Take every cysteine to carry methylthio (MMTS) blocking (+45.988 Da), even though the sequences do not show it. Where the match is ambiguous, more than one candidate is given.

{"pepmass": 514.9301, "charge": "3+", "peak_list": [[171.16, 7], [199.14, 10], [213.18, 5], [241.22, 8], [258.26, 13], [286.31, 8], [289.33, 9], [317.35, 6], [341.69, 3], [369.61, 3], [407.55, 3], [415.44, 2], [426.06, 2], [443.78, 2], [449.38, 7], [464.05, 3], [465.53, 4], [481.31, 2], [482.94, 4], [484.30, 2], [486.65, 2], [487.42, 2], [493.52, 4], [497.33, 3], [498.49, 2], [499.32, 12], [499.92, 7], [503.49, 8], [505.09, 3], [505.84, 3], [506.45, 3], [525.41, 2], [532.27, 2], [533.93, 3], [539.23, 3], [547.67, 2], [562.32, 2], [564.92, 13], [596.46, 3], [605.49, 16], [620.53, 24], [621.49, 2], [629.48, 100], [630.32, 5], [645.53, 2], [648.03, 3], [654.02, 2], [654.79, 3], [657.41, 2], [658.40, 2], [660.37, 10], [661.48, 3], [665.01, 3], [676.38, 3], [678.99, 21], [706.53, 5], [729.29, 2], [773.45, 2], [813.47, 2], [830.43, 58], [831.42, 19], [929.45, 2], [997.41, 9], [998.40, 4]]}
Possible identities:
1) WVEMAIHNIASSGK: 0.99
Elemental formula: C68H107N19O20S; Calculated monoisotopic mass: 1541.7660 Da; Error: +1.6 ppm; Matched intensity: 46%; Species: Bemisia tabaci; Precursor neutral mass: 1541.768 Da; Residues whose order the peaks leave open: A10-K14
Ion assignments: 258.26 [a2], 286.31 [b2], 407.55 [y8²⁺], 449.38 [y5], 464.05 [y9²⁺], 499.32 [y10²⁺], 562.32 [y6], 564.92 [y11²⁺], 620.53 [y12-H2O²⁺], 629.48 [y12²⁺], 676.38 [y7], 678.99 [y13²⁺], 813.47 [y8], 997.41 [y10], 998.40 [y10 13C]

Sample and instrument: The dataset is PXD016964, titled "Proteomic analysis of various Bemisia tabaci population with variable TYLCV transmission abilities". Biological source: Bemisia tabaci. Recorded for this sample: material: whole adult insects; medium: cotton seedlings. The digesting enzyme was trypsin. For these measurements the instrument was LTQ Orbitrap Velos. Expect fragment mass errors of up to 0.5 m/z.